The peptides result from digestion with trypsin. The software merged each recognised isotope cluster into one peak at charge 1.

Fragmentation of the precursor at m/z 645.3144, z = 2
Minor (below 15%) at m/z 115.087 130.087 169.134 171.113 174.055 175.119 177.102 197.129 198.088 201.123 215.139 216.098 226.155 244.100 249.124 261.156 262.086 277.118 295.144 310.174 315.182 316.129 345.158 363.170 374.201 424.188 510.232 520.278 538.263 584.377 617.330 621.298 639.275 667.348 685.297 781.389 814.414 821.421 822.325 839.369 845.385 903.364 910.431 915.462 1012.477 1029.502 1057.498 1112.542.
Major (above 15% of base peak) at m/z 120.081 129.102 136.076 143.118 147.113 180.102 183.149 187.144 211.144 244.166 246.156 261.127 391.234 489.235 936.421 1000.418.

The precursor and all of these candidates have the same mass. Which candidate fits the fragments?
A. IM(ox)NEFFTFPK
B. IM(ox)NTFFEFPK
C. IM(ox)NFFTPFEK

B, sequence IM(ox)NTFFEFPK.

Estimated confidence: 99%
Labelled peaks: y1 +K at 147.113, y2 +P at 244.166, y3 +F at 391.234, y4 +E at 520.278, y5 +F at 667.348, y6 +F at 814.414, y7 +T at 915.462, y8 +N at 1029.502, b2 +IM(ox) at 261.127, y1-H2O at 129.102, y1-NH3 at 130.087, y2-H2O at 226.155, y8-NH3 at 1012.477, y9-CH4SO at 1112.542, b2-CH4SO at 197.129, int. FFE at 424.188, int. NTFF at 510.232, immonium F at 120.081